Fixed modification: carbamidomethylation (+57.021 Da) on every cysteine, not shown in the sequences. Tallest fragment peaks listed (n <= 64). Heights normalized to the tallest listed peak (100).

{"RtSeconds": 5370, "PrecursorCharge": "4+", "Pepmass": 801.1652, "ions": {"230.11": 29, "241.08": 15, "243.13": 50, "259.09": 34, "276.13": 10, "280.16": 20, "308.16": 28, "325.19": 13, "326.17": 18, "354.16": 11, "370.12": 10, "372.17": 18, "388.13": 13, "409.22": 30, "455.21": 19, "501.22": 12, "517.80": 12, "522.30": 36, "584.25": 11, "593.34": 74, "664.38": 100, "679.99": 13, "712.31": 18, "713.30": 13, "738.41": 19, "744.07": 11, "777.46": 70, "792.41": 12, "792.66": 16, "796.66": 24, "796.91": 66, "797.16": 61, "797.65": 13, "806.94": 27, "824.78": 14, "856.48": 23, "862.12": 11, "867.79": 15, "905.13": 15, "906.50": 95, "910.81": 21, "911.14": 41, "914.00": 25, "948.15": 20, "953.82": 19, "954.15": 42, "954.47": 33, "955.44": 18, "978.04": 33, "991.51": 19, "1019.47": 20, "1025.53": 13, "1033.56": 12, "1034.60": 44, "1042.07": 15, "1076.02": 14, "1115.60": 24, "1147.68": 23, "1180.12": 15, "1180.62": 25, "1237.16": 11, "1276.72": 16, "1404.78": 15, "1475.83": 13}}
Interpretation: QTLEEELEFQKDVHAQELKELAALAYR
Probability correct: 0.99
Modifications: none | Monoisotopic mass: 3200.6354 Da | Precursor error: -1.1 ppm | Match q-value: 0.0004 | Measured neutral mass: 3200.632 Da | Order taken from the database: Q1-T2, A25-R27
What each peak is: 230.11 b2, 241.08 int. EE-H2O, 243.13 int. LE, 259.09 int. EE, 276.13 int. FQ, 325.19 b3-H2O, 326.17 b3-NH3, 354.16 int. LEE-H2O, 370.12 int. EEE-H2O, 372.17 int. LEE, 388.13 int. EEE, 409.22 y3, 455.21 b4-NH3, 501.22 int. LEEE, 517.80 y9 2+, 522.30 y4, 584.25 b5-NH3, 593.34 y5, 664.38 y6, 712.31 b6-H2O, 713.30 b6-NH3, 738.41 y13 2+, 744.07 y19 3+, 777.46 y7, 796.66 precursor-H2O 4+, 796.91 precursor-NH3 4+, 797.16 precursor-NH3 4+ isotope, 806.94 y14 2+, 824.78 y21 3+, 856.48 y15 2+, 867.79 y22 3+, 906.50 y8, 910.81 y23 3+, 911.14 y23 3+ isotope, 914.00 y16 2+, 953.82 y24 3+, 954.15 y24 3+ isotope, 978.04 y17 2+, 991.51 y25 3+, 1019.47 b17-NH3 2+, 1034.60 y9, 1042.07 y18 2+, 1076.02 b18-NH3 2+, 1115.60 y19 2+, 1147.68 y10, 1180.12 y20 2+, 1180.62 y20 2+ isotope, 1276.72 y11, 1404.78 y12, 1475.83 y13

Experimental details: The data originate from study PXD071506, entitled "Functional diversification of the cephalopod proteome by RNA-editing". Species in the dataset: Homo sapiens and Doryteuthis pealeii. The proteins were cleaved with trypsin. Mass spectrometer Orbitrap Exploris 480, fragmentation HCD.